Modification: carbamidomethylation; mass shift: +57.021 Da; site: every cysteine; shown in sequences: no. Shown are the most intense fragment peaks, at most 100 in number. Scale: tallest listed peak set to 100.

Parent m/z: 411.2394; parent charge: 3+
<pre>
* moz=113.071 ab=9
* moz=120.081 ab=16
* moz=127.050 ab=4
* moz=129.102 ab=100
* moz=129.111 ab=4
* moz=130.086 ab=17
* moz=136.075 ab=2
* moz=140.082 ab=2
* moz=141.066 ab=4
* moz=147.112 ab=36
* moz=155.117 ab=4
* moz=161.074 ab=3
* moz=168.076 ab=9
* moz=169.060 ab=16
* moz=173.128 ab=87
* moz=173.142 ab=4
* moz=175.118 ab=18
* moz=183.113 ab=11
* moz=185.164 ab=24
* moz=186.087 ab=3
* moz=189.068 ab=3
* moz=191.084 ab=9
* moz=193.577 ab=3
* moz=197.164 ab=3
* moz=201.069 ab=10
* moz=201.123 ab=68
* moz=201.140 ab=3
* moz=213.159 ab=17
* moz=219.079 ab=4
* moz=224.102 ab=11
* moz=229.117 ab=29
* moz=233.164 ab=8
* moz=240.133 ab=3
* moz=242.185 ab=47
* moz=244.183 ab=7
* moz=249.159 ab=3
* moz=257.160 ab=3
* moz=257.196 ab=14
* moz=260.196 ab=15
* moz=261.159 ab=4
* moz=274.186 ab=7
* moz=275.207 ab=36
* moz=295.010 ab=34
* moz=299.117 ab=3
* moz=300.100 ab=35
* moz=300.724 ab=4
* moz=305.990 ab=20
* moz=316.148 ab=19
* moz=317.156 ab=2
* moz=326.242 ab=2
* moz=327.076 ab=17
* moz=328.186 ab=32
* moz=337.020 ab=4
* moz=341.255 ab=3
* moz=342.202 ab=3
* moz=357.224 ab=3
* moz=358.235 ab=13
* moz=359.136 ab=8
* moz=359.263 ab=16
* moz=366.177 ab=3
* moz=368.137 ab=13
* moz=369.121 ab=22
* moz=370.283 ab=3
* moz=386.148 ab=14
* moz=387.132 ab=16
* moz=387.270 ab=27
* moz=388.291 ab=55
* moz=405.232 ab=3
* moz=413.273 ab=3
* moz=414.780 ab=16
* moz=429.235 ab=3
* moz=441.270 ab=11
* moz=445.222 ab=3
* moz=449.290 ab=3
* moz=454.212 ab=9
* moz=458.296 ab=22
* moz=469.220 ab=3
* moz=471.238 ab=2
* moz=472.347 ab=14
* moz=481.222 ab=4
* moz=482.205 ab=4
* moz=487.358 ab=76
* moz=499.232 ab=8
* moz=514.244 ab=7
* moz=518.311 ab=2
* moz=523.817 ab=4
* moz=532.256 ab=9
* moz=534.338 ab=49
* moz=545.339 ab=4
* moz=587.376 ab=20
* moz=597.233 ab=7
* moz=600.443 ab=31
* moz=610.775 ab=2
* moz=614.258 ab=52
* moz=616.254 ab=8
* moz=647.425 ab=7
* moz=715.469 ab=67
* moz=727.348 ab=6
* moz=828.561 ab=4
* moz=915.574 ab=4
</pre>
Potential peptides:
#1 QGMSLDIVLKK: 0.99
Mods: none | Monoisotopic mass: 1230.7006 Da | Precursor mass error: -3.4 ppm | Cleavages seen: 9 of 10 | Source protein: PRKCA-binding protein (PICK1, Q9NRD5) | Observed mass: 1230.696 Da | Order not fixed by the main ion series: Q1-G2
Explained peaks:
129.10 → y1-H2O
130.09 → y1-NH3
147.11 → y1
168.08 → b2-H2O
169.06 → b2-NH3
186.09 → b2
244.18 → y4++
257.20 → y2-H2O
275.21 → y2
299.12 → b3-H2O
300.10 → b3-NH3
300.72 → y5++
316.15 → internal-SLD
326.24 → internal-IVL
328.19 → internal-DIV
341.26 → internal-VLK
342.20 → internal-LDI
358.24 → y6++
370.28 → y3-H2O
386.15 → b4-H2O
387.13 → b4-NH3
388.29 → y3
405.23 → parent-H2O+++
414.78 → y7++
429.24 → internal-SLDI
441.27 → internal-LDIV
449.29 → y8-H2O++
458.30 → y8++
487.36 → y4
499.23 → b5-H2O
523.82 → y9++
600.44 → y5
614.26 → b6-H2O
715.47 → y6
727.35 → b7-H2O
828.56 → y7
915.57 → y8

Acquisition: The sample was sourced from Homo sapiens. Proteolytic enzyme: trypsin. Fragmentation: HCD.